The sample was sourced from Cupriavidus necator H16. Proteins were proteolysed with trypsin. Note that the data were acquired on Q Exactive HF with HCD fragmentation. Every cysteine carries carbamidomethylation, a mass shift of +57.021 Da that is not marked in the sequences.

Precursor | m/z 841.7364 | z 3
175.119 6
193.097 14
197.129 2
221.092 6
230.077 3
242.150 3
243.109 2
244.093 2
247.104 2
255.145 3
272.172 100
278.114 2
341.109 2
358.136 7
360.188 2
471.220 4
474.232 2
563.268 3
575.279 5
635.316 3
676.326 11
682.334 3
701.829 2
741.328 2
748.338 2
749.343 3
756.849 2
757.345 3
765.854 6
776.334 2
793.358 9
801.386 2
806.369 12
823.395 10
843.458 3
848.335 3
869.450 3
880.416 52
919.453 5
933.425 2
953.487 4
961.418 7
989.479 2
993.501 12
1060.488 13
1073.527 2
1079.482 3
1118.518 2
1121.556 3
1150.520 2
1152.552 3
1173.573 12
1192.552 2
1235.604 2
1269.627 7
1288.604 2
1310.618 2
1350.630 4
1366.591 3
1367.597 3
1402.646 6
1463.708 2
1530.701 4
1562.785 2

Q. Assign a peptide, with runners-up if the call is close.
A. GYGTGGSMHIVIN[Deamidated]NQIGFTTSDPR
Reliability: 0.98

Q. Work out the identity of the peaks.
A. 175.12 is y1 | 193.10 is a2 | 221.09 is b2 | 230.08 is N[Deamidated]N internal | 242.15 is QI internal | 243.11 is NQ internal | 255.15 is y2-NH3 | 272.17 is y2 | 278.11 is b3 | 358.14 is N[Deamidated]NQ internal | 471.22 is IN[Deamidated]NQ internal | 474.23 is y4 | 575.28 is y5 | 676.33 is y6 | 701.83 is b14++ | 756.85 is b15-H2O++ | 757.35 is b15-NH3++ | 765.85 is b15++ | 806.37 is y7-NH3 | 823.40 is y7 | 848.34 is b9 | 880.42 is y8 | 933.43 is a10 | 961.42 is b10 | 993.50 is y9 | 1060.49 is b11 | 1121.56 is y10 | 1173.57 is b12 | 1235.60 is y11 | 1288.60 is b13 | 1350.63 is y12 | 1402.65 is b14 | 1463.71 is y13 | 1530.70 is b15 | 1562.79 is y14